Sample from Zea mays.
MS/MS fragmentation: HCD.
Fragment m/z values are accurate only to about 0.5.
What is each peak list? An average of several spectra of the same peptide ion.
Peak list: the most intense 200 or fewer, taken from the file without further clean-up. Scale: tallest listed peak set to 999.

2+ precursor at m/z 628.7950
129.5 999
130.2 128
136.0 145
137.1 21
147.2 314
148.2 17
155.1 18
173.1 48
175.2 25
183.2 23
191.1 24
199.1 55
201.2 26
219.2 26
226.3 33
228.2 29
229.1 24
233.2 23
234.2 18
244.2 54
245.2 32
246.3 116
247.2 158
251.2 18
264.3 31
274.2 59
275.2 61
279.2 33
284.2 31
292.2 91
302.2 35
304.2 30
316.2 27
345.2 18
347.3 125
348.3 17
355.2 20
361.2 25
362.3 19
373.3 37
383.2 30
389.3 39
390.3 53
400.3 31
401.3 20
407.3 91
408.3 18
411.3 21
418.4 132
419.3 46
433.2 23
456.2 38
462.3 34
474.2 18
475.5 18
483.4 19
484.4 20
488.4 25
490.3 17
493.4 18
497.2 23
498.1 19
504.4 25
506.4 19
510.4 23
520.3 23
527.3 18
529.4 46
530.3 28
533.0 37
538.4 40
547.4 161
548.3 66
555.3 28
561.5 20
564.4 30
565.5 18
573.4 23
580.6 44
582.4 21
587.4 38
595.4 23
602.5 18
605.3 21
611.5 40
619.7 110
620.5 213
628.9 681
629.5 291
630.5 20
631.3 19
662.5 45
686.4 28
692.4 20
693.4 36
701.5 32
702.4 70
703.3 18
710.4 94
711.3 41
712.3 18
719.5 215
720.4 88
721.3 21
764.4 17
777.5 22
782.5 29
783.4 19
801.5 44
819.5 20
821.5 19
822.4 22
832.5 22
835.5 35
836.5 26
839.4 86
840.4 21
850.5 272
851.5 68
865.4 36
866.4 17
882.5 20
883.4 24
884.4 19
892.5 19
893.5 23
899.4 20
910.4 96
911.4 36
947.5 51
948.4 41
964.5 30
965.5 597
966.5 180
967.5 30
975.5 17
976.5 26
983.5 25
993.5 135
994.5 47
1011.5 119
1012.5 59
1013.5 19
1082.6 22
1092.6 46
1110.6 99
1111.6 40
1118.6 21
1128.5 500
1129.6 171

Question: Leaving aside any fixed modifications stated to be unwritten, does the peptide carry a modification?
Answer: No, nothing to report.

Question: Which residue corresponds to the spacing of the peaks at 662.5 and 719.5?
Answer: Peak-to-peak difference 57.0; matches glycine (G), residue mass 57.0.

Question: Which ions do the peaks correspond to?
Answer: 147.2: y1 +K, 246.3: y2 +V, 347.3: y3 +T, 418.4: y4 +A, 547.4: y5 +E, 662.5: y6 +D, 719.5: y7 +G, 850.5: y8 +M, 965.5: y9 +D, 1128.5: y10 +Y, 292.2: b2 +KY, 407.3: b3 +D, 538.4: b4 +M, 710.4: b6 +GD, 839.4: b7 +E, 910.4: b8 +A, 1011.5: b9 +T, 1110.6: b10 +V, 130.2: y1-NH3, 400.3: y4-H2O, 529.4: y5-H2O, 701.5: y7-H2O, 702.4: y7-NH3, 832.5: y8-H2O, 947.5: y9-H2O, 275.2: b2-NH3, 389.3: b3-H2O, 390.3: b3-NH3, 520.3: b4-H2O, 692.4: b6-H2O, 693.4: b6-NH3, 822.4: b7-NH3, 893.5: b8-NH3, 993.5: b9-H2O, 1092.6: b10-H2O, 264.3: a2, 510.4: a4, 619.7: precursor-H2O²⁺, 136.0: Y immonium, 408.3: b3 iso1, 419.3: y4 iso1, 548.3: y5 iso1, 703.3: y7-NH3 iso1, 711.3: b6 iso1, 720.4: y7 iso1, 840.4: b7 iso1, 851.5: y8 iso1, 911.4: b8 iso1, 966.5: y9 iso1, 1012.5: b9 iso1, 1129.6: y10 iso1

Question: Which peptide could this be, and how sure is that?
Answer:
  KYDMGDEATVK, very strong, 99%